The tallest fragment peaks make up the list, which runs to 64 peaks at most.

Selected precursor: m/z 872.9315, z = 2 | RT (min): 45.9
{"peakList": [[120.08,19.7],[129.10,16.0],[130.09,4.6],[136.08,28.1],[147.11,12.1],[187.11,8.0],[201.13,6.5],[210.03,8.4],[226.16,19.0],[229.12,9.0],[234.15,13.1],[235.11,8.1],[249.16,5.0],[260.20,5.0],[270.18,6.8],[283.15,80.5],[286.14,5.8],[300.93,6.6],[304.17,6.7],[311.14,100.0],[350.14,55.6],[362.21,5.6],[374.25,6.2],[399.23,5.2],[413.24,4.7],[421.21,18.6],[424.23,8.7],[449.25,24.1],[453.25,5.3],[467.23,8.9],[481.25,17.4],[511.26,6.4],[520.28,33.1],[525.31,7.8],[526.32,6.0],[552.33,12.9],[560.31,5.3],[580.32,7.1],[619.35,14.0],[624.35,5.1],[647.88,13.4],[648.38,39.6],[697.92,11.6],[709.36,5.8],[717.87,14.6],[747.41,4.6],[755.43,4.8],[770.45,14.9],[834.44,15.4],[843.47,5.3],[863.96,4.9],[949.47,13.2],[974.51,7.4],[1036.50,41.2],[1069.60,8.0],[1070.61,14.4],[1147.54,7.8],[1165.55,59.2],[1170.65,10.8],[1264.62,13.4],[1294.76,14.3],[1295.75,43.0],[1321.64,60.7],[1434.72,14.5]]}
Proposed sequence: FYIGVESDSQVASQSK, probability 99%
PTMs: none
Matched intensity: 62%
Cleavages seen: 13 of 15
Stretches of unproven order: F1-Y2, A12-S13
Peak labels: 120.08 = immonium F, 129.10 = y1-18, 130.09 = y1-17, 136.08 = immonium Y, 147.11 = y1, 201.13 = int(VE-28), 229.12 = int(VE), 234.15 = y2, 270.18 = int(IGV), 283.15 = a2, 286.14 = int(GVE), 311.14 = b2, 362.21 = y3, 399.23 = int(IGVE), 424.23 = b3, 453.25 = a4, 481.25 = b4, 520.28 = y5, 552.33 = a5, 580.32 = b5, 619.35 = y6, 709.36 = b6, 717.87 = y14^2+, 747.41 = y7, 834.44 = y8, 949.47 = y9, 1036.50 = y10, 1147.54 = y11-18, 1165.55 = y11, 1264.62 = y12, 1321.64 = y13, 1434.72 = y14

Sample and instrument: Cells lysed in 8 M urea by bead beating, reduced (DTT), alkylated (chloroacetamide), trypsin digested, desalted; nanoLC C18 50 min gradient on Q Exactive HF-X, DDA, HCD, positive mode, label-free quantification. The peptides result from digestion with trypsin. Recorded with HCD fragmentation (instrument: Q Exactive HF-X).